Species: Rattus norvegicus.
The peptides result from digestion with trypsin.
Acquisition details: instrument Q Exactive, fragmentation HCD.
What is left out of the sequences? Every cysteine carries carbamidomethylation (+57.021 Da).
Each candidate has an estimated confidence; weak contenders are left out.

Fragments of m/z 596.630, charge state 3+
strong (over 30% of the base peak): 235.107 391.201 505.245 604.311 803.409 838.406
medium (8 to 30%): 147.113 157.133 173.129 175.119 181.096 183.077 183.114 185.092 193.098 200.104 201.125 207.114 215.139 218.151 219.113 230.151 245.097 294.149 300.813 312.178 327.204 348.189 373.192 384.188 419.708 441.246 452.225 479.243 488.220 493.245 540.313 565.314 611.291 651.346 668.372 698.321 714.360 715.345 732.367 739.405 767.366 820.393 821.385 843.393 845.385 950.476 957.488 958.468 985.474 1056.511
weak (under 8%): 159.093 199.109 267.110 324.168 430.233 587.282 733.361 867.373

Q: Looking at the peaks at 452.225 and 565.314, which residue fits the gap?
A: Observed 113.089, residue mass 113.084, matched to leucine or isoleucine (L/I).

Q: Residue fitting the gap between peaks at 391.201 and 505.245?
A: The gap equals 114.044 and corresponds to asparagine (N), which has a residue mass of 114.043.

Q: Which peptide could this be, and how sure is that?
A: KGEHLSDAFAQVNPM[Oxidation]K
Estimated probability: 99%
Runners-up: none

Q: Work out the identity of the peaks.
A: y1 +K 147.113 | y2 +M[Oxidation] 294.149 | y3 +P 391.201 | y4 +N 505.245 | y5 +V 604.311 | y6 +Q 732.367 | y7 +A 803.409 | y8 +F 950.476 | b4 452.225 | b5 +L 565.314 | b7 +SD 767.366 | b7++ 384.188 | b8 +A 838.406 | b8++ 419.708 | b9 +F 985.474 | b9++ 493.245 | b10 +A 1056.511 | b15++ 821.385 | y2-CH4SO 230.151 | y3-CH4SO 327.204 | y3-H2O 373.192 | y4-CH4SO 441.246 | y4-NH3 488.220 | y5-CH4SO 540.313 | y5-NH3 587.282 | y6-CH4SO 668.372 | y6-NH3 715.345 | y7-CH4SO 739.405 | b8-H2O 820.393 | internal-LS-CO 173.129 | internal-LS-H2O 183.114 | internal-AQ 200.104 | internal-LS 201.125 | internal-AF 219.113 | internal-PM[Oxidation] 245.097 | internal-EH 267.110

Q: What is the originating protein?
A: Glutathione S-transferase theta-1 (Gstt1, Q01579), residues 37 to 52.

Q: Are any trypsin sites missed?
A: The chain stayed uncut after K1, which makes 1.

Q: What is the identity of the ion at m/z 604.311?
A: The ion y5 accounts for m/z 604.311: the last 5 residues (VNPMK), charge 1+.

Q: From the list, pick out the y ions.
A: y1, y2, y3, y4, y5, y6, y7 and y8.